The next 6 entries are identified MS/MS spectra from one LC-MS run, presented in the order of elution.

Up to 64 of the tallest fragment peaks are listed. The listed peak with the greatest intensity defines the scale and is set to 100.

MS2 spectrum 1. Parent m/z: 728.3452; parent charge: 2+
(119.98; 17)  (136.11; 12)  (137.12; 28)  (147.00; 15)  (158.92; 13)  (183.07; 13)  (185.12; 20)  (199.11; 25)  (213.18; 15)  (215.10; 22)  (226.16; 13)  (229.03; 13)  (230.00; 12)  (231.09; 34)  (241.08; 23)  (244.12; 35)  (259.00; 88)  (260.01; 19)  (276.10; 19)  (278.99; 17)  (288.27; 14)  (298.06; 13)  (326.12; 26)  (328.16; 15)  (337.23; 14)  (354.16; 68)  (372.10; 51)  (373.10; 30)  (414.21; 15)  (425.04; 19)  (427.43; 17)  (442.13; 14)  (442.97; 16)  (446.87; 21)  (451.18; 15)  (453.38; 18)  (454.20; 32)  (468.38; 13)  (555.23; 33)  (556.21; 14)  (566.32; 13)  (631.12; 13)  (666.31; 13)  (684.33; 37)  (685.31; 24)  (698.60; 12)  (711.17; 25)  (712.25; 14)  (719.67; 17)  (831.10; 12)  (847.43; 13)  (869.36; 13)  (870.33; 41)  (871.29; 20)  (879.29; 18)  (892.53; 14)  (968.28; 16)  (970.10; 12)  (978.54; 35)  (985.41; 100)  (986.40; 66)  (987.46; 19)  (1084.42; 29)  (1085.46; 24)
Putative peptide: EELVDWESNQAK[Label:13C(6)15N(2)]
Estimated confidence: near certain, 99%
Could also be: none
Protein match: Nucleoside diphosphate kinase (YNK1, P36010) | Precursor neutral mass: 1454.676 Da
Labelled peaks: 226.16 [y2] | 354.16 [y3] | 555.23 [y5] | 684.33 [y6] | 870.33 [y7] | 985.41 [y8] | 259.00 [b2] | 372.10 [b3] | 137.12 [y1-H2O] | 451.18 [y4-NH3] | 666.31 [y6-H2O] | 241.08 [b2-H2O] | 231.09 [a2] | 1084.42 [y9 or b9-H2O] | 158.92 [imm(W)] | 556.21 [y5 M+1] | 871.29 [y7 M+1] | 986.40 [y8 M+1]

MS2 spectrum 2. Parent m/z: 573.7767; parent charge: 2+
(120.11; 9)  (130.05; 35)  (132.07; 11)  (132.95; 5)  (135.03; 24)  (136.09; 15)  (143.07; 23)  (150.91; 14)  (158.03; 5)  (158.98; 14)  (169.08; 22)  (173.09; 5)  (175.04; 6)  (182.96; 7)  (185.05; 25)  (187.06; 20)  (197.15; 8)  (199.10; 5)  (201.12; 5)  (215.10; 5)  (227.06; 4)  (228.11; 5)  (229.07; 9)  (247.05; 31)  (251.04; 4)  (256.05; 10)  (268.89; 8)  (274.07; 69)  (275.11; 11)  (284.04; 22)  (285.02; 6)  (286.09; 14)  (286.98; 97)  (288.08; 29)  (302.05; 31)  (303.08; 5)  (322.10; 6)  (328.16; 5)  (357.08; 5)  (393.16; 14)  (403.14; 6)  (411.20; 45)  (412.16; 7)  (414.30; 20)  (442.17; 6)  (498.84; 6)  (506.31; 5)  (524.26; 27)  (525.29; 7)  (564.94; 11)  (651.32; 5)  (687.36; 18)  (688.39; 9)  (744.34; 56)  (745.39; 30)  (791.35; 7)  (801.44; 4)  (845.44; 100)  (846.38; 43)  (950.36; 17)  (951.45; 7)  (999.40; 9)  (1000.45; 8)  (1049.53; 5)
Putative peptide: DWTGYLPER[Label:13C(6)15N(4)]
Estimated confidence: near certain, 99%
Could also be: none
Protein match: Histidine--tRNA ligase, mitochondrial (HTS1, P07263) | Precursor neutral mass: 1145.539 Da
Labelled peaks: 185.05 [y1] | 411.20 [y3] | 524.26 [y4] | 687.36 [y5] | 744.34 [y6] | 845.44 [y7] | 302.05 [b2] | 403.14 [b3] | 393.16 [y3-H2O] | 506.31 [y4-H2O] | 414.30 [y7-H2O 2+] | 284.04 [b2-H2O] | 442.17 [b4-H2O] | 274.07 [a2] | 564.94 [precursor-H2O 2+] | 158.98 [imm(W)] | 412.16 [y3 M+1] | 525.29 [y4 M+1] | 688.39 [y5 M+1] | 745.39 [y6 M+1] | 846.38 [y7 M+1]

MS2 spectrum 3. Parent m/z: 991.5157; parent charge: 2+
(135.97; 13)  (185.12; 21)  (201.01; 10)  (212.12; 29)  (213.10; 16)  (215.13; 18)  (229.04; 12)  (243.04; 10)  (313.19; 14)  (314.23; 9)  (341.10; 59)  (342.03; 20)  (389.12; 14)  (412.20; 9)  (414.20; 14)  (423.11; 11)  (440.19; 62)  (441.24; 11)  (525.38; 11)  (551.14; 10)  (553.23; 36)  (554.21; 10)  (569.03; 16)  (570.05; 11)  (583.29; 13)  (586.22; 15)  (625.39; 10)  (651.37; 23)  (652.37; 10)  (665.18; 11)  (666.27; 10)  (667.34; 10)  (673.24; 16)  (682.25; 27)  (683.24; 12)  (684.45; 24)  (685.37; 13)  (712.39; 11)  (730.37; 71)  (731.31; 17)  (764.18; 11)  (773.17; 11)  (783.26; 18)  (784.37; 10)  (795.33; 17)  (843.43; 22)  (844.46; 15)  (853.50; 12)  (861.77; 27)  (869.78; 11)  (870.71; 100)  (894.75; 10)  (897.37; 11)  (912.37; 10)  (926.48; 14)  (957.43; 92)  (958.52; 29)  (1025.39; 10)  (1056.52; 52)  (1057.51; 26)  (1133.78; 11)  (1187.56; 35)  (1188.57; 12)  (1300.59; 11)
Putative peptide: LEPNEVLMVNIGSTATGAR[Label:13C(6)15N(4)]
Estimated confidence: near certain, 99%
Could also be: none
Protein match: Eukaryotic translation initiation factor 2 subunit gamma (GCD11, P32481) | Precursor neutral mass: 1981.017 Da
Labelled peaks: 185.12 [y1] | 313.19 [y3] | 414.20 [y4] | 586.22 [y6] | 673.24 [y7] | 730.37 [y8] | 843.43 [y9] | 957.43 [y10] | 1056.52 [y11] | 1187.56 [y12] | 1300.59 [y13] | 870.71 [y17 2+] | 243.04 [b2] | 583.29 [b5] | 682.25 [b6] | 795.33 [b7] | 926.48 [b8] | 1025.39 [b9] | 665.18 [b6-NH3] | 215.13 [a2] | 683.24 [b6 M+1] | 731.31 [y8 M+1] | 844.46 [y9 M+1] | 958.52 [y10 M+1] | 1057.51 [y11 M+1] | 1188.57 [y12 M+1]

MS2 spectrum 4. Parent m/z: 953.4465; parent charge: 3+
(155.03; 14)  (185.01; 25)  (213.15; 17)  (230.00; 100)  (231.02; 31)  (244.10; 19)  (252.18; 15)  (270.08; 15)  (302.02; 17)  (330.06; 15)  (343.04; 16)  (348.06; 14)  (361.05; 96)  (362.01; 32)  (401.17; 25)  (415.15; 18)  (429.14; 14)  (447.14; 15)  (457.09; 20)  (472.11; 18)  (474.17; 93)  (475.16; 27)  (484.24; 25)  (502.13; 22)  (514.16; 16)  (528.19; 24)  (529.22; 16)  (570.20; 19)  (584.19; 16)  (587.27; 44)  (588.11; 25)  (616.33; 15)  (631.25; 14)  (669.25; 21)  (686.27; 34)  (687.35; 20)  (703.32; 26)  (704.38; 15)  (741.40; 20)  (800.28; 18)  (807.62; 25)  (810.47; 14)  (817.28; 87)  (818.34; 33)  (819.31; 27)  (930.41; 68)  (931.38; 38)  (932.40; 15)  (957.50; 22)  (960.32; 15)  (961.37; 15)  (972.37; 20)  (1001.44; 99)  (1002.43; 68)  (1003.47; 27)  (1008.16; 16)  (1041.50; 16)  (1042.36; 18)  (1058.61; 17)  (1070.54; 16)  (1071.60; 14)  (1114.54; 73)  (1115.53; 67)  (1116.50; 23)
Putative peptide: DNMLLVDDAINDDNSVIAINSNTMDK[Label:13C(6)15N(2)]
Estimated confidence: near certain, 99%
Could also be: none
Protein match: Cell division control protein 48 (CDC48, P25694) | Precursor neutral mass: 2857.318 Da
Labelled peaks: 155.03 [y1] | 270.08 [y2] | 401.17 [y3] | 502.13 [y4] | 616.33 [y5] | 703.32 [y6] | 817.28 [y7] | 930.41 [y8] | 1001.44 [y9] | 1114.54 [y10] | 230.00 [b2] | 361.05 [b3] | 474.17 [b4] | 587.27 [b5] | 686.27 [b6] | 484.24 [y4-H2O] | 800.28 [y7-NH3] | 343.04 [b3-H2O] | 457.09 [b4-NH3] | 570.20 [b5-NH3] | 669.25 [b6-NH3] | 362.01 [b3 M+1] | 475.16 [b4 M+1] | 704.38 [y6 M+1] | 818.34 [y7 M+1] | 931.38 [y8 M+1] | 1002.43 [y9 M+1]

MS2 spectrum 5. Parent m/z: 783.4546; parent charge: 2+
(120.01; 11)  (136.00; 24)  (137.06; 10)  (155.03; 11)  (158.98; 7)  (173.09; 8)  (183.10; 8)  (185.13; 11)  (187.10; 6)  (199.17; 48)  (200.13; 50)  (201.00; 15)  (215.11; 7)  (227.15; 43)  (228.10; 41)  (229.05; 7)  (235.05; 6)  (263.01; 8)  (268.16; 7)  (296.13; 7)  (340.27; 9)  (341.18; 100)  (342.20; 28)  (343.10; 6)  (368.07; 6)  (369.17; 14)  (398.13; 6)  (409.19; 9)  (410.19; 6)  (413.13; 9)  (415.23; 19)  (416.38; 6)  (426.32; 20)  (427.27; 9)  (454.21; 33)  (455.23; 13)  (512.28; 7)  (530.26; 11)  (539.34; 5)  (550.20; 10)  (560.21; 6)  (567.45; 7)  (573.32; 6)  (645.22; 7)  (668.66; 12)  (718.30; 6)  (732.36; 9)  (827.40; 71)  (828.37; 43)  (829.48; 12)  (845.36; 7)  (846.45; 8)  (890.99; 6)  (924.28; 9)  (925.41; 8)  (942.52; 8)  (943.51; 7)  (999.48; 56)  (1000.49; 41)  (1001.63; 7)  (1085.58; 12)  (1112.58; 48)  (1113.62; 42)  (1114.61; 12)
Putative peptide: ILNILGDPSIDFLK[Label:13C(6)15N(2)]
Estimated confidence: near certain, 99%
Could also be: none
Protein match: Nuclear migration protein NUM1 (NUM1, Q00402) | Precursor neutral mass: 1564.895 Da
Labelled peaks: 155.03 [y1] | 268.16 [y2] | 415.23 [y3] | 530.26 [y4] | 827.40 [y7] | 942.52 [y8] | 999.48 [y9] | 1112.58 [y10] | 227.15 [b2] | 341.18 [b3] | 454.21 [b4] | 567.45 [b5] | 398.13 [y3-NH3] | 512.28 [y4-H2O] | 550.20 [b5-NH3] | 199.17 [a2] | 426.32 [a4] | 539.34 [a5] | 120.01 [imm(F)] | 416.38 [y3 M+1] | 455.23 [b4 M+1] | 828.37 [y7 M+1] | 1000.49 [y9 M+1] | 1113.62 [y10 M+1]

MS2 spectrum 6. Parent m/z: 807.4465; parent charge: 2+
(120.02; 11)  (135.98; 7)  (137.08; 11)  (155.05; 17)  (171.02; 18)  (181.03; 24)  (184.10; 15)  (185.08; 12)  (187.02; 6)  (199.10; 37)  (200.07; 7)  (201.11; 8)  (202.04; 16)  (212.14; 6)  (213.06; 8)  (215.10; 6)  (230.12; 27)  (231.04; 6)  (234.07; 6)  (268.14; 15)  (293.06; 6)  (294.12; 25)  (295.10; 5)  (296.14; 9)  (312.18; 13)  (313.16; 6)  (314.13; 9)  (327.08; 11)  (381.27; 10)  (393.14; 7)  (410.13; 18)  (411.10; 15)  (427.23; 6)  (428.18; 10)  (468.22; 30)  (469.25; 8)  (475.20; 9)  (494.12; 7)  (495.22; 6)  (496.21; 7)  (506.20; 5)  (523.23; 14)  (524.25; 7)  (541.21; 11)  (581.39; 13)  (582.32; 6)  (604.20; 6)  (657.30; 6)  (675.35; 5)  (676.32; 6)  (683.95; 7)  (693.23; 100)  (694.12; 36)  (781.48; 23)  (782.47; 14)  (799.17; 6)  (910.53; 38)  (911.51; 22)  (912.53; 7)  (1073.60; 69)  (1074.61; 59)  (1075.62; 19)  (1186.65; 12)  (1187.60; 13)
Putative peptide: NDPTLYESIISLLK[Label:13C(6)15N(2)]
Estimated confidence: near certain, 99%
Could also be: none
Protein match: Coatomer subunit gamma (SEC21, P32074) | Precursor neutral mass: 1612.878 Da
Labelled peaks: 155.05 [y1] | 268.14 [y2] | 381.27 [y3] | 468.22 [y4] | 581.39 [y5] | 781.48 [y7] | 910.53 [y8] | 1073.60 [y9] | 1186.65 [y10] | 693.23 [y12 2+] | 230.12 [b2] | 327.08 [b3] | 428.18 [b4] | 541.21 [b5] | 137.08 [y1-H2O] | 683.95 [y12-H2O 2+] | 212.14 [b2-H2O] | 213.06 [b2-NH3] | 410.13 [b4-H2O] | 523.23 [b5-H2O] | 202.04 [a2] | 676.32 [a6] | 135.98 [imm(Y)] | 469.25 [y4 M+1] | 582.32 [y5 M+1] | 782.47 [y7 M+1] | 911.51 [y8 M+1] | 1074.61 [y9 M+1]

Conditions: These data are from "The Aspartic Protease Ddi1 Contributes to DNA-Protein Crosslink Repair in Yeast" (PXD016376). The specimen is from Saccharomyces cerevisiae. The sample: material: chromatin fraction. For digestion, trypsin was used. MS instrument: Orbitrap Fusion | fragmentation: HCD. Fragment tolerance: 0.5 m/z.